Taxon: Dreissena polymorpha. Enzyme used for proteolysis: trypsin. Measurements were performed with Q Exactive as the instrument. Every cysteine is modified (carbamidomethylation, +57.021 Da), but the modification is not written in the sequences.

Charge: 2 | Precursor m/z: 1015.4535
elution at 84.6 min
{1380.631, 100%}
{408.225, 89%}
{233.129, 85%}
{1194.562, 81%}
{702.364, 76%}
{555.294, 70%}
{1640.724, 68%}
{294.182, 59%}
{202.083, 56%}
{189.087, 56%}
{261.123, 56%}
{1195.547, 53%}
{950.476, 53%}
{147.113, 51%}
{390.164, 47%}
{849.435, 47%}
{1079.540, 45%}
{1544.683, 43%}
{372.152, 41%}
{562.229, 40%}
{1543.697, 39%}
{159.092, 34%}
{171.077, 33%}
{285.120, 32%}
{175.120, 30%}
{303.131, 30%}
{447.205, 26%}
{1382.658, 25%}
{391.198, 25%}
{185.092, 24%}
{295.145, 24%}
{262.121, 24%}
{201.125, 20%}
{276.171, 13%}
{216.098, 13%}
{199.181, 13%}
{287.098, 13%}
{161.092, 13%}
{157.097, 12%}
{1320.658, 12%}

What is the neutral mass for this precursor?
The expression (m/z − 1.00728) × 2 evaluates to 2028.892 Da.

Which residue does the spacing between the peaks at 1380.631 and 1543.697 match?
Spacing 163.066 -> tyrosine (Y), residue mass 163.063.

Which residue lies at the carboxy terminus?
Lysine [K].

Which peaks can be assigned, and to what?
147.113 [y1 +K]; 294.182 [y2 +F]; 408.225 [y3 +N]; 555.294 [y4 +F]; 702.364 [y5 +F]; 849.435 [y6 +F]; 950.476 [y7 +T]; 1380.631 [y10 +WDE]; 1543.697 [y11 +Y]; 189.087 [b2 +ST]; 303.131 [b3 +N]; 390.164 [b4 +S]; 276.171 [y2-H2O]; 391.198 [y3-NH3]; 171.077 [b2-H2O]; 285.120 [b3-H2O]; 372.152 [b4-H2O]; 161.092 [a2]; 157.097 [internal-SP-CO]; 185.092 [internal-SP]; 202.083 [internal-NS]; 216.098 [internal-TN]; 233.129 [internal-PY-CO]; 261.123 [internal-PY]; 262.121 [internal-FN]; 295.145 [internal-FF]; 447.205 [internal-PYW]; 562.229 [internal-PYWD]; 159.092 [imm. W]

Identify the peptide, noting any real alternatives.
STNSPYWDETFFFNFK
Estimated probability: 99%